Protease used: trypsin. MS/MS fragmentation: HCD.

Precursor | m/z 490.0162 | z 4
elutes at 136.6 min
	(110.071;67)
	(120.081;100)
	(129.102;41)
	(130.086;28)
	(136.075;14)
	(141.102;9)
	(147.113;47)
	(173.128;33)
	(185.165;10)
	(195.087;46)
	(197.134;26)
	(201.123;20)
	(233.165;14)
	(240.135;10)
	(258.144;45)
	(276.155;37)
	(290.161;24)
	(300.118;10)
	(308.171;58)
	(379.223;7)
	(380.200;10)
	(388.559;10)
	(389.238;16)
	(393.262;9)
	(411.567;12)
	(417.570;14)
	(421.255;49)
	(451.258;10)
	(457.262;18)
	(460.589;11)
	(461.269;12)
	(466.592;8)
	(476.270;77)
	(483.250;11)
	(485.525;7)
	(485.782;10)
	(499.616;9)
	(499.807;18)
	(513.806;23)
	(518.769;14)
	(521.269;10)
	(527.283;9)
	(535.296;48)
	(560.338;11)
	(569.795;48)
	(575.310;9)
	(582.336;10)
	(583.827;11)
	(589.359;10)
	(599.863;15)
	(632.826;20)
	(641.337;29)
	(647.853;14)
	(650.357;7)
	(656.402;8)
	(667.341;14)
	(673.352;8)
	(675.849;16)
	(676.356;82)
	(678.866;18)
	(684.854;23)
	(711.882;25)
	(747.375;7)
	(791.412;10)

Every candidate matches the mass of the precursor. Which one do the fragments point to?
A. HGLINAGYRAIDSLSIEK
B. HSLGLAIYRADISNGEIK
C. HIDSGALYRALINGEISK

A = HGLINAGYRAIDSLSIEK. Tally of matched b and y ions: 16 for A, 4 for B and 3 for C.

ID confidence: confident
Explained peaks: imm(H) 110.07 | y1-H2O 129.10 | y1-NH3 130.09 | imm(Y) 136.08 | y1 147.11 | int SL-CO 173.13 | b2 195.09 | int SL 201.12 | y2-H2O 258.14 | y2 276.16 | b3-H2O 290.16 | b3 308.17 | y3 389.24 | a4 393.26 | b4 421.26 | y4 476.27 | b9-NH3 2+ 483.25 | b10-NH3 2+ 518.77 | b10 2+ 527.28 | b5 535.30 | b11-NH3 2+ 575.31 | b11 2+ 583.83 | y5 589.36 | b12-NH3 2+ 632.83 | b12 2+ 641.34 | y11 2+ 647.85 | b13-H2O 2+ 675.85 | b13 2+ 684.85 | y13 2+ 711.88 | y7 791.41